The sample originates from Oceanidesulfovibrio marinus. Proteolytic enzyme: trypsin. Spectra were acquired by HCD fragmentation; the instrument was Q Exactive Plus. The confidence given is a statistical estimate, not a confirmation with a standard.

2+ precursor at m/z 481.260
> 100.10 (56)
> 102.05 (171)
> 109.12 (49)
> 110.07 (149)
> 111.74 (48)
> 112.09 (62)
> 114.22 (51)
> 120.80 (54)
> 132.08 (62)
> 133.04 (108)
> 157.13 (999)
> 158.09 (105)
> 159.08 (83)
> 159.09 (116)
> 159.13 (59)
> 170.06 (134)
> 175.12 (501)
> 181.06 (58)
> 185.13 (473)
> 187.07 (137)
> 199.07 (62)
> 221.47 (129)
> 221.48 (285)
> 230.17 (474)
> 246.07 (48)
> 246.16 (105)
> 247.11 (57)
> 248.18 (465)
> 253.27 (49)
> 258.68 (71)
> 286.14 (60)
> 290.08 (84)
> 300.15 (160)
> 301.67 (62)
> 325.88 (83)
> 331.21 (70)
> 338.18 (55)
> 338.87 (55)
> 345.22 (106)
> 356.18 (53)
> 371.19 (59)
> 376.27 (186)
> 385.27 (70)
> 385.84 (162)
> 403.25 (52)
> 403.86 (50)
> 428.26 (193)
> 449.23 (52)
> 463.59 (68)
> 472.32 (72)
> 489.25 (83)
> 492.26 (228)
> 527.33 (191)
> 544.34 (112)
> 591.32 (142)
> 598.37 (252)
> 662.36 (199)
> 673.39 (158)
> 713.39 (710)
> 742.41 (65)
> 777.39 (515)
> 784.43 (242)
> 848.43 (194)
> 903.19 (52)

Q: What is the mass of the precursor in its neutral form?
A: 960.505 Da, calculated as (m/z − 1.00728) × 2.

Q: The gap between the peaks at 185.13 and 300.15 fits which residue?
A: The observed gap, 115.02, agrees with the residue mass of aspartate (D), 115.03.

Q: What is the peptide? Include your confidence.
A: {"LADAVM[+15.9949]VAR": "near certain"}

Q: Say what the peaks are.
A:
imm(R-NH3)	112.09
a2	157.13
y1-NH3	158.09
y1	175.12
b2	185.13
y2	246.16
int DAV	286.14
b3	300.15
y3	345.22
b4	371.19
y4-CH4SO	428.26
y4	492.26
y5-CH4SO	527.33
y5	591.32
y6-CH4SO	598.37
y6	662.36
y7-CH4SO	713.39
y7	777.39
y8-CH4SO	784.43
y8	848.43

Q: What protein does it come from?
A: Pyruvate kinase (DQK91_22470, A0A6P1ZBI6), residues 39 to 47; the same sequence is also encoded elsewhere (other genes: 2).

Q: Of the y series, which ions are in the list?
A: y1, y2, y3, y4, y5, y6, y7 and y8.

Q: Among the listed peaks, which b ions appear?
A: b2, b3 and b4.

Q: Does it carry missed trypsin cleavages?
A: None were missed.